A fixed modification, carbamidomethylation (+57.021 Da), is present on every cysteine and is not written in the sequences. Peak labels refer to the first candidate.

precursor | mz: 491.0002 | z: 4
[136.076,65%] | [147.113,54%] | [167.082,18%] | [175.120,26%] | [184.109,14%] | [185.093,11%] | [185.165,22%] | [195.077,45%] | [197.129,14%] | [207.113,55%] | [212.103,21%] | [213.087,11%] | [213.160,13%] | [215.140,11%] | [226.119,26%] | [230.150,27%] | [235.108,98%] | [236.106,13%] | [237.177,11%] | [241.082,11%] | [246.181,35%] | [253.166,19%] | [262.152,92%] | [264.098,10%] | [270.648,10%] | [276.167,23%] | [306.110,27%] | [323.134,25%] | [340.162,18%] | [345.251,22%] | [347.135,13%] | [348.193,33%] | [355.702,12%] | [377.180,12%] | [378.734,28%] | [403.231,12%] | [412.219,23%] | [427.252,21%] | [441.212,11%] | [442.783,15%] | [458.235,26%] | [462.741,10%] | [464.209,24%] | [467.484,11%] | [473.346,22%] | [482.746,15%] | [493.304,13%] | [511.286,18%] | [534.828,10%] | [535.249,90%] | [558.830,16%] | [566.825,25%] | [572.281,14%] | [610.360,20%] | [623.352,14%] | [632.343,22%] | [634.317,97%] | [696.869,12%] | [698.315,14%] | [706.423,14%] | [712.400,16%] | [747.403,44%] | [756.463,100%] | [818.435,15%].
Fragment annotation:
m/z 147.113: y1
m/z 246.181: y2
m/z 345.251: y3
m/z 473.346: y4
m/z 237.177: y4²⁺
m/z 756.463: y7
m/z 378.734: y7²⁺
m/z 442.783: y8²⁺
m/z 493.304: y9²⁺
m/z 566.825: y10²⁺
m/z 632.343: y11²⁺
m/z 696.869: y12²⁺
m/z 212.103: b2
m/z 340.162: b3
m/z 441.212: b4
m/z 698.315: b6
m/z 534.828: y10-CH4SO²⁺
m/z 195.077: b2-NH3
m/z 323.134: b3-NH3
m/z 184.109: a2
m/z 412.219: int(KPAD)
m/z 511.286: int(PADKV)
m/z 610.360: int(PADKVV)
Match: NPQTQEMM[Oxidation]TKPADKVVK, moderate; alternatively NPQTQEM[Oxidation]MTKPADKVVK, very weak
The peaks do not settle the modification site.
From protein: Histone family protein DNA-binding protein (Pden_0405, A1AZ25)
Position in protein: 70-86
Organism: Paracoccus denitrificans

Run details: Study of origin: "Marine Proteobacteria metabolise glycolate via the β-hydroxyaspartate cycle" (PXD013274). Sample source (organism): Paracoccus denitrificans PD1222. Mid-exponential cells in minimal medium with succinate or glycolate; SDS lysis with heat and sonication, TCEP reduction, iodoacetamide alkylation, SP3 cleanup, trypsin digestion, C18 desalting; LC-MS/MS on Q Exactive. Recorded for this sample: strain: PD1222; material: cells; time: mid-exponential phase; extract: SDS lysate, tryptic peptides (SP3). Digest: trypsin. Mass spectrometer used: Q Exactive.